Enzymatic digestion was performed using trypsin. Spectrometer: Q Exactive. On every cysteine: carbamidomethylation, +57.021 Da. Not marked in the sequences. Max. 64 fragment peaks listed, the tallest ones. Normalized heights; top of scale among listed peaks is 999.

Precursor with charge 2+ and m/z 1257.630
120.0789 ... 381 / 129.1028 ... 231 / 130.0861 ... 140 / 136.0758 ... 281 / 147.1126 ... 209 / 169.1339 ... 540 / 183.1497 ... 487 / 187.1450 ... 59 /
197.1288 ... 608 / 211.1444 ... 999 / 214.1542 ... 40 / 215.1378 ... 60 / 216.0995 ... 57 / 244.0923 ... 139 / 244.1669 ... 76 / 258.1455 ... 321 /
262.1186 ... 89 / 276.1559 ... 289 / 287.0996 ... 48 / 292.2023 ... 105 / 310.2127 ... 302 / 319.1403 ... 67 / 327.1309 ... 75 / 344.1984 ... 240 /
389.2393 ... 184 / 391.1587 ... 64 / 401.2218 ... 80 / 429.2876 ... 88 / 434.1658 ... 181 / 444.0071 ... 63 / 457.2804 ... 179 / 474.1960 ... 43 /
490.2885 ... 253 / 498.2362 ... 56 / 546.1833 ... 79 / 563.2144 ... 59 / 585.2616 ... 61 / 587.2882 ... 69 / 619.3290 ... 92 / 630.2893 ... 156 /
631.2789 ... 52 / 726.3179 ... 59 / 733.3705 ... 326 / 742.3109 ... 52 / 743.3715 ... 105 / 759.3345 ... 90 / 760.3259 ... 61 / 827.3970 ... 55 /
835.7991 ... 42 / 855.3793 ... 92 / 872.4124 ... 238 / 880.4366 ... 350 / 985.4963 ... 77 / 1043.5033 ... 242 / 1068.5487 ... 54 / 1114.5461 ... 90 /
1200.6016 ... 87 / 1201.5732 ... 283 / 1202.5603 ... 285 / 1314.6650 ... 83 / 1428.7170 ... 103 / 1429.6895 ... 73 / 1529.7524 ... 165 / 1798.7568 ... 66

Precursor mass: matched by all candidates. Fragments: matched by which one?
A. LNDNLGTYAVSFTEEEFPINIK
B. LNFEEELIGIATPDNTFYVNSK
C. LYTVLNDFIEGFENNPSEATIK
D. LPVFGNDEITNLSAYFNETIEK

Option: D; peptide: LPVFGNDEITNLSAYFNETIEK. Looking at matched b and y ions, we get 1 for A, 1 for B, 1 for C and 20 for D.

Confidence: 0.99
Fragment assignments:
120.0789: immonium F
129.1028: y1-H2O
130.0861: y1-NH3
136.0758: immonium Y
147.1126: y1
169.1339: internal-PV-CO
183.1497: a2
187.1450: internal-IT-CO
197.1288: internal-PV
211.1444: b2
215.1378: internal-IT
216.0995: internal-TN
244.0923: internal-NE
258.1455: y2-H2O
262.1186: internal-FN
276.1559: y2
287.0996: internal-GND
292.2023: b3-H2O
310.2127: b3
319.1403: internal-FGN
344.1984: internal-PVF
389.2393: y3
391.1587: internal-FNE
429.2876: a4
434.1658: internal-FGND
457.2804: b4
490.2885: y4
619.3290: y5
630.2893: internal-PVFGND
733.3705: y6
743.3715: b7
855.3793: b8-NH3
872.4124: b8
880.4366: y7
985.4963: b9
1043.5033: y8
1068.5487: b10-H2O
1114.5461: y9
1200.6016: b11
1201.5732: y10
1314.6650: y11
1428.7170: y12
1529.7524: y13